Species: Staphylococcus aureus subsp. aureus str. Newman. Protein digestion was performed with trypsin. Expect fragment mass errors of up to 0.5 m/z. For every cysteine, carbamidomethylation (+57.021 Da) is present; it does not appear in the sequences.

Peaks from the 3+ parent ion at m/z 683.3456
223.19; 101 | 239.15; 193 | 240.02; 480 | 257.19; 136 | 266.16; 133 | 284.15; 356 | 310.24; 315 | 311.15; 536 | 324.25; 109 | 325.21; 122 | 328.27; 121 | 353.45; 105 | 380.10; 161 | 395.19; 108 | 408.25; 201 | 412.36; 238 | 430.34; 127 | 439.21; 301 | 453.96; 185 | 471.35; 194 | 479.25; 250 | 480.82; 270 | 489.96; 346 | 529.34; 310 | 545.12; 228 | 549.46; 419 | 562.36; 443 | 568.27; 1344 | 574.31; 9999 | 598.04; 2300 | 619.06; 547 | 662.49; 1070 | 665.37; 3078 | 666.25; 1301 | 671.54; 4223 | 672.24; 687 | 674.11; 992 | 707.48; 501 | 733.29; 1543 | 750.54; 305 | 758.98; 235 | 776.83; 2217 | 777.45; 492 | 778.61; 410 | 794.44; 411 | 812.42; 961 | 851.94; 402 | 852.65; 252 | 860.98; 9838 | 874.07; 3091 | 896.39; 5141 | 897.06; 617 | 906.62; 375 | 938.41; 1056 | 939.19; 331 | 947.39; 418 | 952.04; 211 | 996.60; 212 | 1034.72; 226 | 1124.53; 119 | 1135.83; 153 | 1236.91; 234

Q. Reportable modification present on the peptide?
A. The answer is yes: a heavy SILAC label on K16 and a heavy SILAC label on K19.

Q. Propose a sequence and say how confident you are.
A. QQAPASTQTTQQASAK[Label:13C(6)15N(2)]EEK[Label:13C(6)15N(2)]
Estimated confidence: very high, 99%

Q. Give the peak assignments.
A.
284.15 y2
549.46 y4
707.48 y6
906.62 y8
1034.72 y9
568.27 y10^2
619.06 y11^2
733.29 y13^2
776.83 y14^2
860.98 y16^2
574.31 y16^3
896.39 y17^2
598.04 y17^3
328.27 b3
812.42 b8
671.54 b13^2
750.54 b15^2
674.11 y12-H2O^2
310.24 b3-H2O
408.25 b4-NH3
479.25 b5-NH3
794.44 b8-H2O
996.60 b10-H2O
662.49 b13-H2O^2
874.07 b17-H2O^2
938.41 b18-H2O^2

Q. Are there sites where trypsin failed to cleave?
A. Missed sites: 0.